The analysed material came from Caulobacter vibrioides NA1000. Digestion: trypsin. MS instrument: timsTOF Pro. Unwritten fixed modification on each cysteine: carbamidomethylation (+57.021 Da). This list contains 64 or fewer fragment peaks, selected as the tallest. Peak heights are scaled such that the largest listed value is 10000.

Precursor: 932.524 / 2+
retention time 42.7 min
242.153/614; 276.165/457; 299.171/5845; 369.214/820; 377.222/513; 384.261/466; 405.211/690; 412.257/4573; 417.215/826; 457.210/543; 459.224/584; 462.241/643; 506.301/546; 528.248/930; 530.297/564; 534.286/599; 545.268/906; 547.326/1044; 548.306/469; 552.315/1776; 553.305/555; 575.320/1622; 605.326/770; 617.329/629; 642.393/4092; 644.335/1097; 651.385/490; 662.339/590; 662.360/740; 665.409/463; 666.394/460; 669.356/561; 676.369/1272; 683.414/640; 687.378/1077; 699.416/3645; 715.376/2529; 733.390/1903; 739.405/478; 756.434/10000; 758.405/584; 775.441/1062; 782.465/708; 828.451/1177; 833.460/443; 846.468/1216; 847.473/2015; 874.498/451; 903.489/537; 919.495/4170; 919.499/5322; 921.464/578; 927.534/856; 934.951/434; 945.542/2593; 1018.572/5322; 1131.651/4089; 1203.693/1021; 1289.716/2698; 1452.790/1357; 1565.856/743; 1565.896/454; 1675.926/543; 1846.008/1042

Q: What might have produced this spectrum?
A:
1. AVQLYSALVYGGPGLVTR	99%

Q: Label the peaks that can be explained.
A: 276.17 y2, 642.39 y6, 699.42 y7, 756.43 y8, 919.50 y9, 1018.57 y10, 1131.65 y11, 1289.72 y13, 1452.79 y14, 1565.86 y15, 847.47 y16 2+, 299.17 b3, 412.26 b4, 575.32 b5, 662.36 b6, 733.39 b7, 846.47 b8, 945.54 b9, 739.41 y8-NH3, 1675.93 y16-H2O, 644.34 b6-H2O, 715.38 b7-H2O, 828.45 b8-H2O, 927.53 b9-H2O, 384.26 a4, 547.33 a5, 405.21 int QLY

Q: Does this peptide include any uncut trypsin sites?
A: No missed sites.